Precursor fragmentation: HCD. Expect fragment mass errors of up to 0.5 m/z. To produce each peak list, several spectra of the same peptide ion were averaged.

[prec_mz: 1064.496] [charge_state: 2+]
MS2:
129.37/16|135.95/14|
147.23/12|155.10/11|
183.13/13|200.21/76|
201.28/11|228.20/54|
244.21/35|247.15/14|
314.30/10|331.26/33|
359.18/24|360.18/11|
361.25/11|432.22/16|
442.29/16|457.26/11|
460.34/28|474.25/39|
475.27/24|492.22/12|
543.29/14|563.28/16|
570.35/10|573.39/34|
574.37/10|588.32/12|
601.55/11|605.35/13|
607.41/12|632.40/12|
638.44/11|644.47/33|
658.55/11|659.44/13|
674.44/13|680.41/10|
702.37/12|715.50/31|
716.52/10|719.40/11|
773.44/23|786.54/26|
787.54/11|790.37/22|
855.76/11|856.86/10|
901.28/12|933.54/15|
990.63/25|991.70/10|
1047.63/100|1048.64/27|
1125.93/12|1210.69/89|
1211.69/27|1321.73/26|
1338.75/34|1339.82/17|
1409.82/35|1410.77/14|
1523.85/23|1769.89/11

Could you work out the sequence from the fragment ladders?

The precursor ion at m/z 1064.496 carries charge 2+, so its neutral mass is 2126.977 Da.

y series (read from the C-terminus; start 19.018, water plus a proton):
y1 147.23: +128.21 = K/Q
y2 244.21: +96.98 = P
y4 460.34: +216.13 = a gap that may be C + L/I, or D + T, or E + S (this step gives no order)
y5 573.39: +113.05 = L/I
y6 644.47: +71.08 = A
y7 715.50: +71.03 = A
y8 786.54: +71.04 = A
y9 933.54: +147.00 = F
y10 990.63: +57.09 = G
y11 1047.63: +57.00 = G
y12 1210.69: +163.06 = Y
y13 1338.75: +128.06 = K/Q
y14 1409.82: +71.07 = A
y15 1523.85: +114.03 = N
y17 1769.89: +246.04 = a gap that may be D + M, or F + V, or M(+15.99) + V (this step gives no order)
The gap from the last y ion to the whole peptide (MH+) is 358.09, which corresponds to a gap, not read here

b series, reading in from the N-terminus, initial value a proton (1.007):
b2 228.20: +227.19 = a gap that may be A + R, or K/Q + V, or L/I + N (this step gives no order)
b3 359.18: +130.98 = M
b4 474.25: +115.07 = D
b5 605.35: +131.10 = M
b6 719.40: +114.05 = N
b7 790.37: +70.97 = A

These singly charged ions give only part of the sequence: (227.19 Da)MDMNA(K/Q)YGGFAAAL(216.13 Da)P(K/Q). Each L may be isoleucine.

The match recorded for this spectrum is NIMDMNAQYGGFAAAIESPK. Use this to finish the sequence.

227.19 Da is NI, whose residues add up to 227.127.
216.13 Da is ES, whose residues add up to 216.075.
Total: 2126.977 Da calculated, 2126.977 Da from the precursor.

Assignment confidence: 0.99
What each peak is: 1047.63: y11, 1210.69: y12, 200.21: a2, 228.20: b2, 474.25: b4, 244.21: y2, 1409.82: y14, 573.39: y5, 1338.75: y13, 644.47: y6, 331.26: y3 or a3, 715.50: y7, 460.34: y4, 1048.64: y11 isotope, 1211.69: y12 isotope, 786.54: y8, 1321.73: y13-NH3, 990.63: y10, 359.18: b3, 773.44: b7-NH3, 1523.85: y15, 790.37: b7, 1339.82: y13 isotope, 442.29: y4-H2O, 933.54: y9, 1410.77: y14 isotope, 605.35: b5, 147.23: y1, 901.28: b8-NH3, 588.32: b5-NH3, 702.37: b6-NH3, 1769.89: y17, 719.40: b6, 457.26: b4-NH3, 787.54: y8 isotope, 716.52: y7 isotope, 574.37: y5 isotope, 991.70: y10 isotope